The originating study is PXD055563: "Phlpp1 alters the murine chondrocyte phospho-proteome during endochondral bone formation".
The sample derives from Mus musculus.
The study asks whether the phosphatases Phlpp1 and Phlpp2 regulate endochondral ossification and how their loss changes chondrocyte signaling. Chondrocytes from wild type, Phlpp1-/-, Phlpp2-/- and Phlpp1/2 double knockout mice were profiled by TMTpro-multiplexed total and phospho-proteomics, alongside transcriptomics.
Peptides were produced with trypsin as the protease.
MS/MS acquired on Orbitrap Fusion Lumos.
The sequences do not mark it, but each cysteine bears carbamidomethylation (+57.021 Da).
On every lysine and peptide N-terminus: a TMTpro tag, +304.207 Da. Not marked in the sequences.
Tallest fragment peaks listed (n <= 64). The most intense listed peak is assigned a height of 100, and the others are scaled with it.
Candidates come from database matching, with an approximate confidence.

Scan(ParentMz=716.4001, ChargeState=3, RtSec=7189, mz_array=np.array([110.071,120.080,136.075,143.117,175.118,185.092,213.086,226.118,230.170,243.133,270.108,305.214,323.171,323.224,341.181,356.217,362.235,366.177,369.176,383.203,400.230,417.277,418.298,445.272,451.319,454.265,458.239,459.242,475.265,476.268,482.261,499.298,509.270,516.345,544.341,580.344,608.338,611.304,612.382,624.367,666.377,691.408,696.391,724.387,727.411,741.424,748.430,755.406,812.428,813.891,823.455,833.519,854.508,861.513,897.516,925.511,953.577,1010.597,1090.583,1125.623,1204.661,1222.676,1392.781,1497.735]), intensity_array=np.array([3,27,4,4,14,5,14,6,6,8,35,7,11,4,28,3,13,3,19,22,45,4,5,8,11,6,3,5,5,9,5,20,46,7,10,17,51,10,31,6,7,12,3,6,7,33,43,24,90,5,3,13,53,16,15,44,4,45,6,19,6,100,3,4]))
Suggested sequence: GM(ox)VFGIPDGVLELVPQR, 99%
Modified residues: oxidation on M2
Elemental formula: C91[13C]7H160N22[15N]2O27S
Calculated mass: 2146.1781 Da
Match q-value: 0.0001
Observed mass: 2146.178 Da
Order not fixed by the main ion series: P15-Q16
Fragment annotation: 120.080 F immonium | 175.118 y1 | 185.092 internal PD-CO | 213.086 internal PD | 226.118 internal PQ | 243.133 internal LE | 270.108 internal PDG | 305.214 whole tag | 356.217 internal LEL | 362.235 b1 | 369.176 internal PDGV | 383.203 y3-NH3 | 400.230 y3 | 445.272 b2-CH4SO | 482.261 internal PDGVL | 499.298 y4 | 509.270 b2 | 544.341 b3-CH4SO | 580.344 a3 | 608.338 b3 | 611.304 internal PDGVLE | 612.382 y5 | 691.408 b4-CH4SO | 727.411 a4 | 741.424 y6 | 748.430 b5-CH4SO | 755.406 b4 | 812.428 b5 | 854.508 y7 | 861.513 b6-CH4SO | 897.516 a6 | 925.511 b6 | 953.577 y8 | 1010.597 y9 | 1125.623 y10 | 1204.661 y11-H2O | 1222.676 y11 | 1392.781 y13